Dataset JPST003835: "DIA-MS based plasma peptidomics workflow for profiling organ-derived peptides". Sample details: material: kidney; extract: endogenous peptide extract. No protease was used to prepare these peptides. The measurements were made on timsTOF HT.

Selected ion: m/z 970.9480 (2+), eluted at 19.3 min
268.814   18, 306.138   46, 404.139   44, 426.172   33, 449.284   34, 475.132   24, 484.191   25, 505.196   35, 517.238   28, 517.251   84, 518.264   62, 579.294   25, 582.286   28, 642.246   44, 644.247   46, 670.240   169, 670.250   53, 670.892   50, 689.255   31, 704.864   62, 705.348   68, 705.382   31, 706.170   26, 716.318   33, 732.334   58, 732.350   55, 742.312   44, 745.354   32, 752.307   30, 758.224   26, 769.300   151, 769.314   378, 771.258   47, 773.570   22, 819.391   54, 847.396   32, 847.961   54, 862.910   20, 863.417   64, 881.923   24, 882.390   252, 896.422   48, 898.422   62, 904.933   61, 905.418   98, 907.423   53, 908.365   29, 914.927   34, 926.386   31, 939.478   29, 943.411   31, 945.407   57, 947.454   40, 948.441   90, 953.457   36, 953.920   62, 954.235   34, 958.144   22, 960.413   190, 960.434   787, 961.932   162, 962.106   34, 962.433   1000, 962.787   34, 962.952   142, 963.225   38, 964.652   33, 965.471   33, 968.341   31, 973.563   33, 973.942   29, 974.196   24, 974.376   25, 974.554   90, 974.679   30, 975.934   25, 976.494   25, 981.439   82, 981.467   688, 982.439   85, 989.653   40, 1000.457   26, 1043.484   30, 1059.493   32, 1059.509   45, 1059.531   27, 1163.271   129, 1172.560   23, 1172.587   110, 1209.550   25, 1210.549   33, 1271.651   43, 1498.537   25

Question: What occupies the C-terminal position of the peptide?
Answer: Asparagine (N)

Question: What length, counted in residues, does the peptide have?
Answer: Peptide length = 17 residues.

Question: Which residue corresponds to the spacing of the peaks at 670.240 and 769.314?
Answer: Peak-to-peak difference 99.074; matches valine (V), residue mass 99.068.

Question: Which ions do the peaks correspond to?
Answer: y_4 517.251; y_6 +SQ 732.334; y_8 +PM 960.434; y_9 +V 1059.493; y_10 +L 1172.587; y_11 +V 1271.651; y_12(2+) +H 704.864; y_14(2+) +ND 819.391; y_15(2+) +S 862.910; b_6 670.240; b_7 +V 769.314; b_8 +L 882.390; b_9 +V 981.467; b_11 +PM 1209.550; b_16(2+) 904.933; y_8-NH3 943.411; b_16-NH3(2+) 896.422; a_6 642.246; prec-H2O(2+) 961.932; prec-NH3(2+) 962.433; internal-SSND 404.139; internal-HVLV 449.284; b_11+i 1210.549

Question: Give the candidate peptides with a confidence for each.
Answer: [+42.0106]-SSSNDHVLVPMSQRNNN
Match confidence: 99%